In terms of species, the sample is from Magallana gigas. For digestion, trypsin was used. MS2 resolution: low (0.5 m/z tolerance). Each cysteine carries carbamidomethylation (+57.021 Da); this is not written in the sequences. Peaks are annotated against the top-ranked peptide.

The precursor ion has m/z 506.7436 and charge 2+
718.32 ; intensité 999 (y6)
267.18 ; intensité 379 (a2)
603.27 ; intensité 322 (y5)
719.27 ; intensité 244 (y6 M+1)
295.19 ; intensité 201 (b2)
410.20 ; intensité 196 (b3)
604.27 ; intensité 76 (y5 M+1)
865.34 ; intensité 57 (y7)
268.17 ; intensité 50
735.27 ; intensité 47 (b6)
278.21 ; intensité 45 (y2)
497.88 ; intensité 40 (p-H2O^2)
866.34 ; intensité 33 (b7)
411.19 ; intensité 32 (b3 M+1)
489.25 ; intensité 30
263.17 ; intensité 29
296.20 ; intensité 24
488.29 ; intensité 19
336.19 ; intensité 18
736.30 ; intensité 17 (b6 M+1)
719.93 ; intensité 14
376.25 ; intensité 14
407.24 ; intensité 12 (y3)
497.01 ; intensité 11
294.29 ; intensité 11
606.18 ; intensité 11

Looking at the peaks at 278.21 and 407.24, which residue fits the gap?
Spacing 129.03 -> glutamate (E), residue mass 129.04.

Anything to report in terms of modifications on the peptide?
Modifications to report: none.

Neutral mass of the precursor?
Subtract 1.00728 from the m/z and multiply the result by 2: 1011.473 Da.

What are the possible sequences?
FFDPVEMK
Confidence in the match: near certain

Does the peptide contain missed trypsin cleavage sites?
Missed sites: 0.